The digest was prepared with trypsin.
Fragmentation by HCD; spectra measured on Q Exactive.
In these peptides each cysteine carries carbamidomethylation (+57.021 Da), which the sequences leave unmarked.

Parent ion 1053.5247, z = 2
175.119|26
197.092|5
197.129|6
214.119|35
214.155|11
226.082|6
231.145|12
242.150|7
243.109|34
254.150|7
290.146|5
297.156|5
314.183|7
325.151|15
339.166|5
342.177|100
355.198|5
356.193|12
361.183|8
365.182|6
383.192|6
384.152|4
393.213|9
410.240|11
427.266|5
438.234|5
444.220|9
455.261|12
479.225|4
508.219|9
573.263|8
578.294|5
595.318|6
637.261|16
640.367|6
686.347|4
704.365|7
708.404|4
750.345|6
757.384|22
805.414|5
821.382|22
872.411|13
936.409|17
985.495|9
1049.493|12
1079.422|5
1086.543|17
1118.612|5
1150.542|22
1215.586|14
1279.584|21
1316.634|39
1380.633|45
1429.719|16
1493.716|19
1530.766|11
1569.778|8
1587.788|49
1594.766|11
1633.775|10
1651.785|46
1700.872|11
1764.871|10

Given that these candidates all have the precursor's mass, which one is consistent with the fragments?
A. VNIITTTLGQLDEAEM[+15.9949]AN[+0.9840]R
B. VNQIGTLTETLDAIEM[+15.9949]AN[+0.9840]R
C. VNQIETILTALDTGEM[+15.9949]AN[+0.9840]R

Best fit: B

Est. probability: 0.99
Fragment assignments:
mz,ion
175.12,y1
197.09,b2-NH3
214.12,b2
214.16,int(QI-CO)
242.15,int(QI)
243.11,int(NQ)
290.15,y2
314.18,a3
325.15,b3-NH3
342.18,b3
356.19,int(NQI)
361.18,y3
427.27,a4
438.23,b4-NH3
444.22,y4-CH4SO
455.26,b4
508.22,y4
573.26,y5-CH4SO
595.32,b6-H2O
637.26,y5
686.35,y6-CH4SO
708.40,b7-H2O
750.35,y6
757.38,y7-CH4SO
821.38,y7
872.41,y8-CH4SO
936.41,y8
985.50,y9-CH4SO
1049.49,y9
1086.54,y10-CH4SO
1150.54,y10
1215.59,y11-CH4SO
1279.58,y11
1316.63,y12-CH4SO
1380.63,y12
1429.72,y13-CH4SO
1493.72,y13
1530.77,y14-CH4SO
1587.79,y15-CH4SO
1594.77,y14
1633.78,y15-H2O
1651.79,y15
1700.87,y16-CH4SO
1764.87,y16